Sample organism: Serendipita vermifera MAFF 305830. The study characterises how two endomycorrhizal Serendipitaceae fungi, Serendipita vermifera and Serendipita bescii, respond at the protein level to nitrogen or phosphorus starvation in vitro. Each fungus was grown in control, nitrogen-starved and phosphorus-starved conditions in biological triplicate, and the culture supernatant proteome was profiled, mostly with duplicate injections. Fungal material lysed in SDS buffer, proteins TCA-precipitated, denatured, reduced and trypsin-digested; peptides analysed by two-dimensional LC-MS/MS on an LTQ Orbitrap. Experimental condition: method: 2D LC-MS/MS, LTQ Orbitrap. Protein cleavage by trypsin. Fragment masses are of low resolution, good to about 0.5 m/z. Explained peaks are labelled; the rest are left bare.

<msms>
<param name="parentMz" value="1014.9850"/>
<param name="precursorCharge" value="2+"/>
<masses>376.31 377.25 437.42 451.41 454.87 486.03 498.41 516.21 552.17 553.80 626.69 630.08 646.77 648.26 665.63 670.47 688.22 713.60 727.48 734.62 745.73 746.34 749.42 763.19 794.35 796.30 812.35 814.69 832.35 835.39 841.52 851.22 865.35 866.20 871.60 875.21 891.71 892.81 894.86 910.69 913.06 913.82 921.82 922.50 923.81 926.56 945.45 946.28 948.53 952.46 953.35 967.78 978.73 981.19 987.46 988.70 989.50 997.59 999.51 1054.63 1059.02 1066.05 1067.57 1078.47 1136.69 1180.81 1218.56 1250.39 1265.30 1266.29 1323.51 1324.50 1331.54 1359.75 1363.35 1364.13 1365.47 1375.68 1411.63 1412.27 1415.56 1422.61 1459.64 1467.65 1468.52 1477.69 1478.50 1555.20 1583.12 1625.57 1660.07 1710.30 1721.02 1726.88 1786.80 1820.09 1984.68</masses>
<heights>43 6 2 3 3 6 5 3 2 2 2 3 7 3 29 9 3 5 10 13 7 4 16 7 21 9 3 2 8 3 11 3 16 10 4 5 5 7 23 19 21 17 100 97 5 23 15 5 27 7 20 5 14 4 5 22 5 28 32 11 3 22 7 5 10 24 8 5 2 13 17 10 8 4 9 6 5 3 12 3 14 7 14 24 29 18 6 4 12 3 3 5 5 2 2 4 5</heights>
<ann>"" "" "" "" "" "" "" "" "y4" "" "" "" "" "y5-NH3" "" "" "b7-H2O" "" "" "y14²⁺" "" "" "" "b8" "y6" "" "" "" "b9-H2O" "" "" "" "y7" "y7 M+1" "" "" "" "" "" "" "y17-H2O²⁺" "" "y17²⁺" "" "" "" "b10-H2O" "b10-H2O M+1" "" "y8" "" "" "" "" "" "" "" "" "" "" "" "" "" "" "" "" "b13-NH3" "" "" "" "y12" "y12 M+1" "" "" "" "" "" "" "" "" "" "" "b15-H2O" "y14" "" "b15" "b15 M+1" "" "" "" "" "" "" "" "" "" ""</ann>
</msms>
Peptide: VSPYDGSGSINSAEIFTQ[Deamidated]R
Conf.: 85%
Theoretical neutral mass: 2027.9436 Da
Intensity explained: 29%
Backbone bonds with an ion: 8 of 18
Taxon: Serendipita vermifera
Observed mass: 2027.955 Da
Residues whose order the peaks leave open: V1-S2, P3-D5, G6-S7, S9-N11, E14-I15, F16-R19